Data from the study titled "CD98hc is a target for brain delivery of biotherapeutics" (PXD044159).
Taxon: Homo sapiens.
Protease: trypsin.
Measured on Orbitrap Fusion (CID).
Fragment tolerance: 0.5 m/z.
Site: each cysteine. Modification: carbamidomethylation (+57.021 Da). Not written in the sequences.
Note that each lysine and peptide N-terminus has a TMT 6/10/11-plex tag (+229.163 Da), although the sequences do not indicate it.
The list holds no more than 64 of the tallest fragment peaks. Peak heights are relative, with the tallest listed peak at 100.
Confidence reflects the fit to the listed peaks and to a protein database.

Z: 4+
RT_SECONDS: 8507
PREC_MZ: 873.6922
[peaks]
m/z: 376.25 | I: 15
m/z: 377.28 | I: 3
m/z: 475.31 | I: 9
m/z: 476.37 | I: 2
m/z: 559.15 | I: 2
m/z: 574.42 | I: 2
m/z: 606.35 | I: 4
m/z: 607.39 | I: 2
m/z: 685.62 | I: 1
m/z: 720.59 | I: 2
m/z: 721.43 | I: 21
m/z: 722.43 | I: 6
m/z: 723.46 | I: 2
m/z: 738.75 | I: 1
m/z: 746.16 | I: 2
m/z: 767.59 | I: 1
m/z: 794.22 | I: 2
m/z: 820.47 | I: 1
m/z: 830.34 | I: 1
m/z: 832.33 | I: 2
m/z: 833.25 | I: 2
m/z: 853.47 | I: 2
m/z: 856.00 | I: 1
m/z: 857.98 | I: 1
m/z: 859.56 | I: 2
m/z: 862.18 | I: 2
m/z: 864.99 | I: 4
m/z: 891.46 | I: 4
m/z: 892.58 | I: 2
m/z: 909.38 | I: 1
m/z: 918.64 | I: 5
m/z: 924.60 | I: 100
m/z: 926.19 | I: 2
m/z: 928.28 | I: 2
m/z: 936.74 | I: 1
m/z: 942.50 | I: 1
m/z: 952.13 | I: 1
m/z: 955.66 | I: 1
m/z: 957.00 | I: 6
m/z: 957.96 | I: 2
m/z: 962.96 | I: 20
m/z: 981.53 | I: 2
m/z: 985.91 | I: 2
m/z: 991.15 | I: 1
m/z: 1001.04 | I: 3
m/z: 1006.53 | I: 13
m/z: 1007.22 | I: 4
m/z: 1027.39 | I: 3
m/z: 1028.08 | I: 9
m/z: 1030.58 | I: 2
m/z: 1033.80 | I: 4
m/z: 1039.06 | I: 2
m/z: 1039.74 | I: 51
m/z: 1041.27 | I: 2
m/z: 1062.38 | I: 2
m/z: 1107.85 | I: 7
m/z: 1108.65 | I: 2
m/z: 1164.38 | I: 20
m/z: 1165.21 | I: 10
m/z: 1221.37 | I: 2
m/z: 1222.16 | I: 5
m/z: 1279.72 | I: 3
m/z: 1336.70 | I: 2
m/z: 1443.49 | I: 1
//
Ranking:
  GADINYANVDGLTALHQACIDDNVDMVK picked at isotope +1	0.70
  GADINYANVDGLTALHQACIDDN(deam)VDMVK	0.10
  something unlisted	0.20
Fragment annotation for the first candidate:
376.25 → y(1)
377.28 → y(1) 13C
475.31 → y(2)
476.37 → y(2) 13C
606.35 → y(3)
607.39 → y(3) 13C
721.43 → y(4)
722.43 → y(4) 13C
859.56 → b(15)²⁺
1027.39 → b(18)²⁺
1164.38 → b(20)²⁺ or y(8)